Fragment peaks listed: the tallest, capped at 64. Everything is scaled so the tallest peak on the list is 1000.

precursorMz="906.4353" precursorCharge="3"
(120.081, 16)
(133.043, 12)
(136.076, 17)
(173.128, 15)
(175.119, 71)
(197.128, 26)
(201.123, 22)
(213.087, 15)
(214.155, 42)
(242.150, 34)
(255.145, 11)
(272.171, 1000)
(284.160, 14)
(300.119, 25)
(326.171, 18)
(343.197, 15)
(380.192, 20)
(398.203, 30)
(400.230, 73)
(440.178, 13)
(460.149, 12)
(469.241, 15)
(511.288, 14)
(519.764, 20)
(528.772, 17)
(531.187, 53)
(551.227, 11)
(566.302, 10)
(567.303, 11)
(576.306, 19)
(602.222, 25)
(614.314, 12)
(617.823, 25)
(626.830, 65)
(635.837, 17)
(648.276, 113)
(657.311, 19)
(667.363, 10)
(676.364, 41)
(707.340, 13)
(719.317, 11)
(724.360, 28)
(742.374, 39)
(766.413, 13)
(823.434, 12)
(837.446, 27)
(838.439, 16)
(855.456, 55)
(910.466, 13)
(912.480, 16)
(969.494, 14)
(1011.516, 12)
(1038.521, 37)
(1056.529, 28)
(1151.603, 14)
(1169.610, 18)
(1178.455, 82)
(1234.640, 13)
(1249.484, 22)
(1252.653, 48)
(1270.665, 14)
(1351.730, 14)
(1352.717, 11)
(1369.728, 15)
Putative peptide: QITSGPSAIGGSITVVAPDSC[Carbamidomethyl]APC[Trioxidation]QPR
Confidence in the match: 0.90
Other contenders: none
Modifications: carbamidomethylation on C21 and trioxidation on C24; Calculated mass: 2716.2796 Da; Precursor error: +1.6 ppm; Bonds covered: 19 of 26; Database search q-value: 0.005; Organism: Homo sapiens; Neutral mass: 2716.284 Da; Residues the ladder does not order: Q1-I2, S4-A8, P18-S20
Fragment annotation: {"y1": 175.12, "y2": 272.17, "y3": 400.23, "y4": 551.23, "y5": 648.28, "y6": 719.32, "y7^2+": 440.18, "y10": 1178.46, "y11": 1249.48, "b2": 242.15, "b3": 343.20, "b8": 742.37, "b9": 855.46, "b10": 912.48, "b11": 969.49, "b12": 1056.53, "b13": 1169.61, "b14": 1270.67, "b15": 1369.73, "y2-17": 255.15, "b3-17": 326.17, "b5-18": 469.24, "b8-18": 724.36, "b9-18": 837.45, "b9-17": 838.44, "b12-18": 1038.52, "b13-18": 1151.60, "b14-18": 1252.65, "b15-18": 1351.73, "b15-17": 1352.72, "a2": 214.16, "int. SI-28": 173.13, "int. SI": 201.12, "int. PD": 213.09, "int. PDS": 300.12, "int. PDSC[Carbamidomethyl]": 460.15, "int. PDSC[Carbamidomethyl]A": 531.19, "imm. C(cam)": 133.04}

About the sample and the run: The sample is from Homo sapiens. Experimental condition: material: laser-microdissected glomeruli from FFPE kidney allograft biopsy. The enzyme used for digestion was trypsin. Acquisition was done on Orbitrap Fusion Lumos.